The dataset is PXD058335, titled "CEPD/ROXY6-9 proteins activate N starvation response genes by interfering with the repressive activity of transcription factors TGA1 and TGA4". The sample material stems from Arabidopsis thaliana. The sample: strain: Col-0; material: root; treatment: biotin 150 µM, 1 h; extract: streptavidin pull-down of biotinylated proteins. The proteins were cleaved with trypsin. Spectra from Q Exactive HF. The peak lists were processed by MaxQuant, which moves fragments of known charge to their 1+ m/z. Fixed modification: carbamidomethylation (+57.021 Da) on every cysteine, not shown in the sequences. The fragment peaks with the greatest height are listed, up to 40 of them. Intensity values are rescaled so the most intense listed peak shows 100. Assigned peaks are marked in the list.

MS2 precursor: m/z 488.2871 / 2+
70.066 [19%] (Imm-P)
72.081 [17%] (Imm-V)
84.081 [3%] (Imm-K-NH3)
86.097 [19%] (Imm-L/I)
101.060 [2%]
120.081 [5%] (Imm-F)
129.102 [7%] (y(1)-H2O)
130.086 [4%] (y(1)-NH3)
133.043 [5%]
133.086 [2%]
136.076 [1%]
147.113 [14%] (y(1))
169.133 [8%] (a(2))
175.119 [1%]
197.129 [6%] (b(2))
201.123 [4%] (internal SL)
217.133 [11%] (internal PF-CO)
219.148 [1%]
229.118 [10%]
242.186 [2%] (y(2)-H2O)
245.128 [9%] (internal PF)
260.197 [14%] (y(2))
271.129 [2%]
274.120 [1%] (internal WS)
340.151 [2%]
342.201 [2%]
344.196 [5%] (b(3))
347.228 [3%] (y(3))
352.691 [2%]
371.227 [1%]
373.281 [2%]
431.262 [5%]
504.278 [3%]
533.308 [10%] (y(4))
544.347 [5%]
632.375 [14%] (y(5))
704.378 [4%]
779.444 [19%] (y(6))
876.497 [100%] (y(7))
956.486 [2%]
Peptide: VPFVWSLK (prob. 99%)
PTMs: none
Calculated mass: 974.5589 Da
Error: +0.7 ppm
Share of listed intensity explained: 85%
Bond coverage: 7 of 7
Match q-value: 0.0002
Observed mass: 974.560 Da